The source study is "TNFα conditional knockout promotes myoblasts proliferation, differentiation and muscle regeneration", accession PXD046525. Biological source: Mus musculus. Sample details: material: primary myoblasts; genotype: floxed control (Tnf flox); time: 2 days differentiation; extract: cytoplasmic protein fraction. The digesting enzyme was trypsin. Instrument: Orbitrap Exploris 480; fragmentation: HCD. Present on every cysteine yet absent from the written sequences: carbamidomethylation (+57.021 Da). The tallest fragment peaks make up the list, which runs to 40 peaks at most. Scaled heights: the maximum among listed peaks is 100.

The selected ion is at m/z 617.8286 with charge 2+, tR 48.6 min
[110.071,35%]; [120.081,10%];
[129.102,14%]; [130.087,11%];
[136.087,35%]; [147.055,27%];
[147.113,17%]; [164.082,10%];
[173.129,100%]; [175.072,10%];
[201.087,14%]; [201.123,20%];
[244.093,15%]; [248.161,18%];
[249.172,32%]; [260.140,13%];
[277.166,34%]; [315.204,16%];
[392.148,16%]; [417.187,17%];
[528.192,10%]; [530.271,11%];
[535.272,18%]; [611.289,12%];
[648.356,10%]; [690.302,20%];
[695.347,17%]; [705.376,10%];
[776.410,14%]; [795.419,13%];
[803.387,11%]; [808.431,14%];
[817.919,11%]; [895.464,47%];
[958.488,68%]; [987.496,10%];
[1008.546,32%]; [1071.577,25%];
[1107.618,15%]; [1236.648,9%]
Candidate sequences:
- [Delta:H(2)C(2)]-HIYFITGETK, probability 0.80
Measured neutral mass: 1233.643 Da
Assignments: 958.49: y8+; 136.09: a1+; 110.07: immonium H; 277.17: b2+; 249.17: a2+; 1071.58: y9+; 248.16: y2+; 535.27: y5+; 147.11: y1+; 129.10: y1-H2O+; 795.42: y7+; 130.09: y1-NH3+; 164.08: b1+; 987.50: b8+; 648.36: y6+; 120.08: immonium F